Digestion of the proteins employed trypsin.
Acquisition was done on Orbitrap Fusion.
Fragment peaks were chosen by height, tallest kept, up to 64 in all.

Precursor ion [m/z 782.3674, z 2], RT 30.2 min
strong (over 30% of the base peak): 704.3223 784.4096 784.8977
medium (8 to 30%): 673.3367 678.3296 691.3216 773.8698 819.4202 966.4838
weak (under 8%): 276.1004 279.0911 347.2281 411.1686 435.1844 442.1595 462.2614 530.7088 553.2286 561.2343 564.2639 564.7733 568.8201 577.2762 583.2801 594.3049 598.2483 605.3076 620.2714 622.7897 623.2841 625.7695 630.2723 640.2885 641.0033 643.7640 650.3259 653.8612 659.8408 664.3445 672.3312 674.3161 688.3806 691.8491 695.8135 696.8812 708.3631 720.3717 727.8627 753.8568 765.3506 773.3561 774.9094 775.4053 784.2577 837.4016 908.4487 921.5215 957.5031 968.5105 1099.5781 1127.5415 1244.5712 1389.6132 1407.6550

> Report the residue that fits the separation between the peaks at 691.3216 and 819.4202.
The residue matching the gap of 128.0986 is lysine (K), residue mass 128.0950.

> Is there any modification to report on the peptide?
No modification to report.

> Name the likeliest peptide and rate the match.
GVYDYFKNDDSLK
Estimated probability: 99%

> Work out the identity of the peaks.
347.23 y3, 435.18 b4, 442.16 YDY internal, 577.28 y5, 598.25 b5, 622.79 y10^2, 643.76 b11-H2O^2, 691.32 y6, 695.81 y11-NH3^2, 704.32 y11^2, 753.86 y12^2, 773.36 parent-H2O^2, 819.42 y7, 966.48 y8, 1244.57 y10, 1389.61 y11-H2O